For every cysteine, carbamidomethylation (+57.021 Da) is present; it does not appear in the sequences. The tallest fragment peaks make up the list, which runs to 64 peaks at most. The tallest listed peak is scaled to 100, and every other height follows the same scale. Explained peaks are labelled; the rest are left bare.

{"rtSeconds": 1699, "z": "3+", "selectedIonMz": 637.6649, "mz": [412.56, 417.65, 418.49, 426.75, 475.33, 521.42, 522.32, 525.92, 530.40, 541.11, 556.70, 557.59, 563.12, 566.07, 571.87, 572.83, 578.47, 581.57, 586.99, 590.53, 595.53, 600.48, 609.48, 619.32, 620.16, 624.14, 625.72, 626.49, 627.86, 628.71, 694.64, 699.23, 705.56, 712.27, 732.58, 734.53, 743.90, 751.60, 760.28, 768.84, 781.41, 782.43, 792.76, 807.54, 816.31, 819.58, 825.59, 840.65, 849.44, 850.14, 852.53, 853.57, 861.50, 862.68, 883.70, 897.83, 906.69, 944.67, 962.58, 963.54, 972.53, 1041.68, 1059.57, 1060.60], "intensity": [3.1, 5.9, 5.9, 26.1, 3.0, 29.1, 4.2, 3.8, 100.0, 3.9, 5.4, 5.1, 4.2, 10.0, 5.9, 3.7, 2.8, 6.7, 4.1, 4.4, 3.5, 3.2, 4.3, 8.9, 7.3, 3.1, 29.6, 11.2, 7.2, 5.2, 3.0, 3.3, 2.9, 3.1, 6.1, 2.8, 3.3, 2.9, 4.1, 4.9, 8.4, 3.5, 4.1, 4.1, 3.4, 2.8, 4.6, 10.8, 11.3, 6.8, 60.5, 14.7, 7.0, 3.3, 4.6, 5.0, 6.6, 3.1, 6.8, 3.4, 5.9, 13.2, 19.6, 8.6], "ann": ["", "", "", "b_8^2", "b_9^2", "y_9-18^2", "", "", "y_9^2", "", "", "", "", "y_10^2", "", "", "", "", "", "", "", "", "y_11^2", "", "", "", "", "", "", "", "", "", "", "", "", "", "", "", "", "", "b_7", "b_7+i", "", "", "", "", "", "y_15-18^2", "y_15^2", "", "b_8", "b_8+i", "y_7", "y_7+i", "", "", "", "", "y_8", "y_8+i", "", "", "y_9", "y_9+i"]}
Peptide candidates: {"VNNRPLSAPTEDELIDK": "near certain"}
Calculated mass: 1909.9745 Da
Explained intensity: 57%
Bond coverage: 6 of 16
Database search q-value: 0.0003
Species: Bacillus subtilis
Observed mass: 1909.973 Da
Residues the ladder does not order: V1-N2, N3-L6, E11-K17

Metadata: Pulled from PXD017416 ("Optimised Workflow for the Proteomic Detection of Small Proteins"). The sample was taken from Bacillus subtilis subsp. subtilis str. 168. Recorded for this sample: strain: 168 trp+; material: cells (intracellular proteins); extract: Arg-C digest; method: LTQ Orbitrap Elite, CID. Peptide fragmentation: CID. The fragment scans are low resolution (about ±0.5 m/z).